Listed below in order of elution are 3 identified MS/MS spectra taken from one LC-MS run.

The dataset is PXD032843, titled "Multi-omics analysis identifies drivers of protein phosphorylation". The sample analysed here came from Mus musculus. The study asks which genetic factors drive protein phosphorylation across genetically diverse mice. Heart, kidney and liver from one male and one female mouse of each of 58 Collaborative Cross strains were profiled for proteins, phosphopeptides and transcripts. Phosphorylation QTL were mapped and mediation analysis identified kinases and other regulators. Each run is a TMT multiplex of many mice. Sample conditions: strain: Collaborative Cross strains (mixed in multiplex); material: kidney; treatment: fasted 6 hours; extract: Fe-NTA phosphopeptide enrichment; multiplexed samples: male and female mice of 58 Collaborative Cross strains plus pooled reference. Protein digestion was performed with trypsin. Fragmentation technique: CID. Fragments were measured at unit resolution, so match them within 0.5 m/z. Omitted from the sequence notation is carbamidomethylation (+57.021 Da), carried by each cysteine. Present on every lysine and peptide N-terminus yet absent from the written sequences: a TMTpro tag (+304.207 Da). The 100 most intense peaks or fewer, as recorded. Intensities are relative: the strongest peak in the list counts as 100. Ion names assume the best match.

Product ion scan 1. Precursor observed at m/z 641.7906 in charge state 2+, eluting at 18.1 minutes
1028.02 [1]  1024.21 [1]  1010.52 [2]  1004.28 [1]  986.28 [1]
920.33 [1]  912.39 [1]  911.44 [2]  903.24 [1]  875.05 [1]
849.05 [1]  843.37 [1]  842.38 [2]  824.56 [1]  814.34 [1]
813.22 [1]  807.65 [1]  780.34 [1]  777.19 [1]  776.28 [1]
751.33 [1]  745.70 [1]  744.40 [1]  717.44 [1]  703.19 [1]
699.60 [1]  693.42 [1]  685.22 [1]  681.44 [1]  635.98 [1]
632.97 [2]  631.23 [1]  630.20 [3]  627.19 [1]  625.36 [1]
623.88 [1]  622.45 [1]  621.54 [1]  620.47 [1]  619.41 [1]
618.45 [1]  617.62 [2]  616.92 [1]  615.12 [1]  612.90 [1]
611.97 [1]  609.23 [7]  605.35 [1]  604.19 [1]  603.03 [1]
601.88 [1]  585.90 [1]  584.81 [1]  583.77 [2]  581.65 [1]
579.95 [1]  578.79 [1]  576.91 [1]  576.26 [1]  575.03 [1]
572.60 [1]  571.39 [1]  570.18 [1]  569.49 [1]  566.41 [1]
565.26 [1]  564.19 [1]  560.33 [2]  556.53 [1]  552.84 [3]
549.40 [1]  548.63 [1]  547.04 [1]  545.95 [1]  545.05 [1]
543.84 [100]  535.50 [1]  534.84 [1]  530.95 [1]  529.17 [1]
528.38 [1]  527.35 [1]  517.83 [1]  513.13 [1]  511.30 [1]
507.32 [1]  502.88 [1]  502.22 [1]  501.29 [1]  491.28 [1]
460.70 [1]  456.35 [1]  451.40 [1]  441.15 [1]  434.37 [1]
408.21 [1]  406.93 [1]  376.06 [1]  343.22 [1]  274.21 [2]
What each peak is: 560.33 is b3-H3PO4, 630.20 is a3, 632.97 is p-H2O++
Peptide matches:
- EGS(+79.97)ALS(+79.97)VR - strong
Protein's organism: Mus musculus | Order not fixed by the main ion series: E1-R8

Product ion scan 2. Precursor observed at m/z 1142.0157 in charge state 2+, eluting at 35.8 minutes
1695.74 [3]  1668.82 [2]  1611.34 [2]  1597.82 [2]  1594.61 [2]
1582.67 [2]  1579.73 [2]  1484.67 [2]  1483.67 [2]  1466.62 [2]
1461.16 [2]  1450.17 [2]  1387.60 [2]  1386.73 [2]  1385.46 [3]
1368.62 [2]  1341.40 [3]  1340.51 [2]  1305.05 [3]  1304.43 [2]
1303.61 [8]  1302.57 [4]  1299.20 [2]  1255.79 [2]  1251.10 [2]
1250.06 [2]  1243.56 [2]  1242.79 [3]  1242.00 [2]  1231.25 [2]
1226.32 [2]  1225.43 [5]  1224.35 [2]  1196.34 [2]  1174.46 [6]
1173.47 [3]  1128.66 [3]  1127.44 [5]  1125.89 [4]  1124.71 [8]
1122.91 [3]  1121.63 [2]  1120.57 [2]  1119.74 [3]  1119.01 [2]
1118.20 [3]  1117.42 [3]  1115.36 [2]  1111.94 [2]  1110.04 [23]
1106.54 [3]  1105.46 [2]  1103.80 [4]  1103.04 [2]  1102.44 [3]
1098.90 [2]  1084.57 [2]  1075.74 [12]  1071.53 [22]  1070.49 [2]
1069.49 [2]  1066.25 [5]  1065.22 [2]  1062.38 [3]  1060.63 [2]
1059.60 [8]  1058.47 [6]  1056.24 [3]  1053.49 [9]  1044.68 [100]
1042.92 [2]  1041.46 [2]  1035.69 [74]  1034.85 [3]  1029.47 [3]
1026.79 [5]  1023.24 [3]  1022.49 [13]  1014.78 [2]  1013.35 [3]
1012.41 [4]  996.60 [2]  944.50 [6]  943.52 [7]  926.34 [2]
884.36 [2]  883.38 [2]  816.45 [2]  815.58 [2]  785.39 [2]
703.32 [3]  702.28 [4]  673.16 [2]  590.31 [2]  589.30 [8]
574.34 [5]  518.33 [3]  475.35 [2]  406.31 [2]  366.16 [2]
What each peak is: 518.33 is y5, 589.30 is y6 +A, 943.52 is y9 +QLI, 1058.47 is y10 +D, 1173.47 is y11 +D, 1302.57 is y12 +E, 1225.43 is b7, 1340.51 is b8 +D, 1041.46 is y10-NH3, 1594.61 is y14-NH3, 475.35 is b2-H3PO4, 574.34 is b3-H3PO4, 883.38 is b5-H3PO4, 1012.41 is b6-H3PO4, 1127.44 is b7-H3PO4, 1483.67 is b10-H3PO4, 590.31 is y6 iso1, 1013.35 is b6-H3PO4 iso1, 1226.32 is b7 iso1, 1484.67 is b10-H3PO4 iso1
Peptide matches:
- TS(+79.97)VQT(+79.97)EDDQLIAGQSAR - strong
Order not fixed by the main ion series: T1-T5, Q9-I11, G13-R17

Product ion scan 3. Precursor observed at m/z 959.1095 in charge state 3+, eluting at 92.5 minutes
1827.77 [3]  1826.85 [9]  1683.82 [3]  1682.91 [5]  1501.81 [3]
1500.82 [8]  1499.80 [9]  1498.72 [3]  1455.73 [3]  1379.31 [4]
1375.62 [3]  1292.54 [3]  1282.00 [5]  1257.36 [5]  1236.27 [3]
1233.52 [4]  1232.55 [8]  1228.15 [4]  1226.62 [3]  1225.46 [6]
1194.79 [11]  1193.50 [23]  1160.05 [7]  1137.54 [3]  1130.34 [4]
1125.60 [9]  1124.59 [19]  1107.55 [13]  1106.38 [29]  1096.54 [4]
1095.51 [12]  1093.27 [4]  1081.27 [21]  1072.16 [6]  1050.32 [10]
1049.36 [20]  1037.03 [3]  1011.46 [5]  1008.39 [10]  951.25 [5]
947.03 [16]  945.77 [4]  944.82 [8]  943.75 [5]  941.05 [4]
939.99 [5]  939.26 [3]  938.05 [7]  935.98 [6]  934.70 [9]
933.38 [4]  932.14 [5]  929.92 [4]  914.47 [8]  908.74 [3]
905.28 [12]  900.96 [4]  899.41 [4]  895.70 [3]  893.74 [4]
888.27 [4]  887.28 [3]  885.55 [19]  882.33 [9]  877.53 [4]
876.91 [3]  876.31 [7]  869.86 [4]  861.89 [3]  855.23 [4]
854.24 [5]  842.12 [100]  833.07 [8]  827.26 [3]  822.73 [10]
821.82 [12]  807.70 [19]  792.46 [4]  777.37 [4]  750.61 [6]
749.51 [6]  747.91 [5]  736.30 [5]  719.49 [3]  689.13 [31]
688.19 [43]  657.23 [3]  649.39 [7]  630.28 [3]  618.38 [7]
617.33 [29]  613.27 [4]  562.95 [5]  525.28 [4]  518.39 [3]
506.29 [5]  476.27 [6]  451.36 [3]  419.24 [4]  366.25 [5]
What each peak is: 617.33 is y5, 688.19 is y6 +A, 1049.36 is y9 +PPS(+79.97), 1106.38 is y10 +G, 1193.50 is y11 +S, 1292.54 is y12 +V, 518.39 is b2 +NV, 649.39 is b3 +M, 736.30 is b4 +S, 1011.46 is b7 +AFG, 1124.59 is b8 +L, 1455.73 is b11 +TDD, 792.46 is b12++ +Q, 1682.91 is b13 +V, 842.12 is b13++, 885.55 is b14++ +S, 1826.85 is b15 +G, 476.27 is y9-H3PO4++, 1008.39 is y10-H3PO4, 1095.51 is y11-H3PO4, 1081.27 is b19-H3PO4++, 618.38 is y5 iso1, 1050.32 is y9 iso1, 1125.60 is b8 iso1, 1683.82 is b13 iso1, 1827.77 is b15 iso1
Peptide matches:
- NVMSAFGLTDDQVSGPPS(+79.97)APTEDR - very strong
Protein's organism: Mus musculus | Order not fixed by the main ion series: N1-V2, A5-G7, T9-D11, P16-S18, P20-R24